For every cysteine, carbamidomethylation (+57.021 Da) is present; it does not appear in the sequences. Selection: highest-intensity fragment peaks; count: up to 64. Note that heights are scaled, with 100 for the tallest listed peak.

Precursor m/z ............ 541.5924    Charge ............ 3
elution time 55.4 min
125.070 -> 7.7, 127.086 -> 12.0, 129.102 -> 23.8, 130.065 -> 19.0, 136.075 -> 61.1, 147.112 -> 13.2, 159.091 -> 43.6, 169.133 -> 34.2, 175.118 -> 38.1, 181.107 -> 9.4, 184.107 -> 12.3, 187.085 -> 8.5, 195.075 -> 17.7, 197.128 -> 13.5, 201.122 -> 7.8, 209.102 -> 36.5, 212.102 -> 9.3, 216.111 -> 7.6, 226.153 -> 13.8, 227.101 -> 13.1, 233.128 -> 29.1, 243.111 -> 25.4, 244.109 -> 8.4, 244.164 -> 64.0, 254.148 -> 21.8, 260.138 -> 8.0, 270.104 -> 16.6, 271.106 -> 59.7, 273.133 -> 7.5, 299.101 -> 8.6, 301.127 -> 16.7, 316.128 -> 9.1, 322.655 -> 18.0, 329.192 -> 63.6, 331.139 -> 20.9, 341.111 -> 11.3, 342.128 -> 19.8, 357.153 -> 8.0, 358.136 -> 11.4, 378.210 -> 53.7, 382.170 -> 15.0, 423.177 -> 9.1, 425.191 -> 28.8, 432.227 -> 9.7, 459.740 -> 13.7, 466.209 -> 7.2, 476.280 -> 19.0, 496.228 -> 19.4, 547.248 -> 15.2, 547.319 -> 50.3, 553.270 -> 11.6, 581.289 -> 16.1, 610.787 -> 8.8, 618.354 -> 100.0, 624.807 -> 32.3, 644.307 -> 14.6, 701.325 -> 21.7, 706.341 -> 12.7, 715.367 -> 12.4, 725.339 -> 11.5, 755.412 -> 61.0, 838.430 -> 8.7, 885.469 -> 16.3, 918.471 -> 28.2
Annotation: [(175.118, "y1 +R"), (476.280, "y4 +TTV"), (547.319, "y5 +A"), (618.354, "y6 +A"), (755.412, "y7 +H"), (378.210, "y7++"), (918.471, "y8 +Y"), (459.740, "y8++"), (581.289, "y10++ +GW"), (624.807, "y11++ +S"), (706.341, "y12++ +Y"), (212.102, "b2 +NP"), (195.075, "b2-NH3"), (357.153, "b3-H2O"), (358.136, "b3-NH3"), (184.107, "a2"), (181.107, "internal-HA-CO"), (201.122, "internal-TV"), (209.102, "internal-HA"), (216.111, "internal-GW-CO"), (244.109, "internal-GW"), (273.133, "internal-YH-CO"), (301.127, "internal-YH"), (331.139, "internal-SGW"), (136.075, "immonium Y"), (159.091, "immonium W")]
Hits:
* NPYSGWYHAATTVR (firm)
PTMs: none
Chemical formula: C74H103N21O21
Precursor error: -5.2 ppm
Share of listed intensity explained: 49%
Cleavages seen: 9 of 13
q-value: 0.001
Protein match: Uncharacterized protein (NITMOv2_4476, A0A0K2GIT2)
Neutral mass: 1621.755 Da

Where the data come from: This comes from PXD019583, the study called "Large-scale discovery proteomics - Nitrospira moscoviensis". The biological source of the sample is Nitrospira moscoviensis. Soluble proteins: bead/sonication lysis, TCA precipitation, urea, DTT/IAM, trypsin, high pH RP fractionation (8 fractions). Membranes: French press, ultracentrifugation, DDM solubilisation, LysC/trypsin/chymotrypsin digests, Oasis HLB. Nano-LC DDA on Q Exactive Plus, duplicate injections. Sample conditions: run type: fraction series; strain: M-1; genome: NZ_CP011801.1; material: cells; medium: NOB mineral salts medium with nitrite; setting: membrane bioreactor, steady state; extract: soluble protein fraction, high pH reversed-phase fractionated; fraction: high pH fraction 5. The protease here was trypsin.